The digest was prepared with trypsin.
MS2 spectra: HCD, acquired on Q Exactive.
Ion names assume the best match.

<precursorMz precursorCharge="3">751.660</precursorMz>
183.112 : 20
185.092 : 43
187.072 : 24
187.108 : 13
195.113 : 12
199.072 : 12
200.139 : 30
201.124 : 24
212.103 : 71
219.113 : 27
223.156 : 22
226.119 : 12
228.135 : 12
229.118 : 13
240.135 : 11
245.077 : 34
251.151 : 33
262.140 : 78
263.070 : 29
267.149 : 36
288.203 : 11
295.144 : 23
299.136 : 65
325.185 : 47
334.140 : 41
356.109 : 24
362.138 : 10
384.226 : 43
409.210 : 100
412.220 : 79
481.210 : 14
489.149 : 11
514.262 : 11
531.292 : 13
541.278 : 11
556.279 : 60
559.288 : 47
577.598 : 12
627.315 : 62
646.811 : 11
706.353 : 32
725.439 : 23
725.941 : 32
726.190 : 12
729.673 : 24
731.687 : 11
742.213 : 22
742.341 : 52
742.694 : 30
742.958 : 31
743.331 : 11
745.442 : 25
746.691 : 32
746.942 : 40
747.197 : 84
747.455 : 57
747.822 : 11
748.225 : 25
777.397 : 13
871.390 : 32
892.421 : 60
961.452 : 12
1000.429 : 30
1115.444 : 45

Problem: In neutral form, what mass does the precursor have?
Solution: The m/z less the proton mass (1.00728), all multiplied by 3, is 2251.958 Da.

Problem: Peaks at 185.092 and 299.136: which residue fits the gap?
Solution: It works out to 114.044, which fits asparagine (N) (residue mass 114.043).

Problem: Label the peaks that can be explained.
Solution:
| m/z | ion |
|---|---|
| 262.140 | y2 +DK |
| 409.210 | y3 +F |
| 556.279 | y4 +F |
| 627.315 | y5 +A |
| 742.341 | y6 +D |
| 871.390 | y7 +E |
| 1000.429 | y8 +E |
| 1115.444 | y9 +D |
| 185.092 | b2 +SP |
| 299.136 | b3 +N |
| 412.220 | b4 +I |
| 559.288 | b5 +F |
| 706.353 | b6 +F |
| 777.397 | b7 +A |
| 892.421 | b8 +D |
| 541.278 | b5-H2O |
| 384.226 | a4 |
| 531.292 | a5 |
| 187.072 | internal AD |
| 200.139 | internal NI-CO |
| 212.103 | internal PN |
| 219.113 | internal FA |
| 228.135 | internal NI |
| 245.077 | internal DE |
| 263.070 | internal M[Oxidation]D |
| 267.149 | internal FF-CO |
| 295.144 | internal FF |
| 325.185 | internal PNI |
| 334.140 | internal FAD |
| 362.138 | internal DVM[Oxidation] |
| 481.210 | internal FFAD |
| 489.149 | internal DEED |

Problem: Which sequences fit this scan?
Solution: SPNIFFADVM[Oxidation]DEEDAFFDK
Probability: 99%